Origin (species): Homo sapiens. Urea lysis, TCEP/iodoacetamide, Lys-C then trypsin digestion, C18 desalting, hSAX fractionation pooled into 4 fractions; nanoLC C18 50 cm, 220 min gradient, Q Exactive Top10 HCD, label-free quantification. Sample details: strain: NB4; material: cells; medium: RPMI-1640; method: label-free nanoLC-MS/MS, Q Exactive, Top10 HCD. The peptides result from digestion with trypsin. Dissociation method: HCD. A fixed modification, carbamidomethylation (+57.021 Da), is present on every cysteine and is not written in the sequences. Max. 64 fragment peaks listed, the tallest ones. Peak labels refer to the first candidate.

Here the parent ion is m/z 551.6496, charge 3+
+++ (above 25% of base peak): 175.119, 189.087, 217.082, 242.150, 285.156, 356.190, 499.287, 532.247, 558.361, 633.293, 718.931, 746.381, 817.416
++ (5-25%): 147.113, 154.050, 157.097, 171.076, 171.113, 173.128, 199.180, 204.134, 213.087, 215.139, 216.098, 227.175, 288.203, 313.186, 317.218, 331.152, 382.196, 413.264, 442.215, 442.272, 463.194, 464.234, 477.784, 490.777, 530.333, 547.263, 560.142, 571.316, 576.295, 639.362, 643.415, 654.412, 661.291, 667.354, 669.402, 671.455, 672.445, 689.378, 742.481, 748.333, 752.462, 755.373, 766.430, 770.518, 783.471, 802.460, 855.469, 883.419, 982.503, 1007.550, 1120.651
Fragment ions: y14++ = 718.931, a2 = 189.087, y6 = 558.361, b2 = 217.082, internal IGA = 242.150, y13++ = 654.412, y7 = 671.455, y3 = 317.218, y2 = 204.134, b9 = 982.503, b8 = 883.419, y1 = 147.113, b8++ = 442.215, y8 = 770.518, b7 = 755.373
Peptide matches:
- SQ[+0.9840]EGRPVQVIGALIGK (prob. 0.99)
Modified residues: deamidation on Q2
Precursor error: +0.8 ppm
Bonds covered: 9 of 15
Species: Homo sapiens
Order taken from the database: S1-Q2, G4-V7, G11-L13